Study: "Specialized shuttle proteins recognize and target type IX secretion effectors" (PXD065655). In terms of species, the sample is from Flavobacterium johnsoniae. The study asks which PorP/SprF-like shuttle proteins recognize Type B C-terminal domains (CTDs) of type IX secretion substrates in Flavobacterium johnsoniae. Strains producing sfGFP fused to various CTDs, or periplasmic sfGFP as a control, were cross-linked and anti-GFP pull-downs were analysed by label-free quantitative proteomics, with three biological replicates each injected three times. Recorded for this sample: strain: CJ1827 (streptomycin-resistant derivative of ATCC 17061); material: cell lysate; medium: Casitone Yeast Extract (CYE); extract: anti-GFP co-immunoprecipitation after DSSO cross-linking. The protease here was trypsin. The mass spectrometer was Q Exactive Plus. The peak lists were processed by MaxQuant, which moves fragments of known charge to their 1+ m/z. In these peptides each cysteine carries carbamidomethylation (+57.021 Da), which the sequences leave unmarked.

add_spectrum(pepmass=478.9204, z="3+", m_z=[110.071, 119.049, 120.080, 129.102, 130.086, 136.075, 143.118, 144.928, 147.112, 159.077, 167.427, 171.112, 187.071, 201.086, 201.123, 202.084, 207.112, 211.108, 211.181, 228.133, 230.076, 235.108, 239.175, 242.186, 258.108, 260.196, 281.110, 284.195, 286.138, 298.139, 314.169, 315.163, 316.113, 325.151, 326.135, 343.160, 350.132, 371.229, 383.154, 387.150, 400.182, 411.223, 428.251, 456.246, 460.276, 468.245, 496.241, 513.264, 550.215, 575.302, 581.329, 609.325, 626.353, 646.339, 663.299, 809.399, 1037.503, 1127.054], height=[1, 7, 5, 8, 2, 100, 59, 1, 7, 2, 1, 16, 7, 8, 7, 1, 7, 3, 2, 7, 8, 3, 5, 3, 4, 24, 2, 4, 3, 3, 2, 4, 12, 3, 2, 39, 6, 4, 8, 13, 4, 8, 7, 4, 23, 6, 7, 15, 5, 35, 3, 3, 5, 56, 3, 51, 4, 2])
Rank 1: GLLNDIYADAEIK
Reliability: 99%
Alternative assignments: none found
Chemical formula: C64H103N15O22; Monoisotopic mass: 1433.7402 Da; Intensity explained: 86%; Cleavages seen: 10 of 12; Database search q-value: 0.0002; Stretches of unproven order: G1-L2, A10-E11
Fragment annotation:
* 129.102 = y1-H2O
* 130.086 = y1-NH3
* 136.075 = Y immonium
* 143.118 = a2
* 147.112 = y1
* 159.077 = int(AD-CO)
* 171.112 = b2
* 187.071 = int(AD)
* 201.086 = int(AE)
* 202.084 = int(ND-CO)
* 207.112 = int(YA-CO)
* 228.133 = int(LN)
* 230.076 = int(ND)
* 235.108 = int(YA)
* 242.186 = y2-H2O
* 258.108 = int(ADA)
* 260.196 = y2
* 284.195 = b3
* 314.169 = int(AEI)
* 315.163 = y6-NH3^2+
* 316.113 = int(DAE)
* 343.160 = int(LND)
* 350.132 = int(YAD)
* 371.229 = y3-H2O
* 387.150 = int(ADAE)
* 456.246 = int(LLND)
* 460.276 = y4
* 496.241 = b5-NH3
* 513.264 = b5
* 575.302 = y5
* 609.325 = b6-NH3
* 626.353 = b6
* 646.339 = y6
* 809.399 = y7
* 1037.503 = y9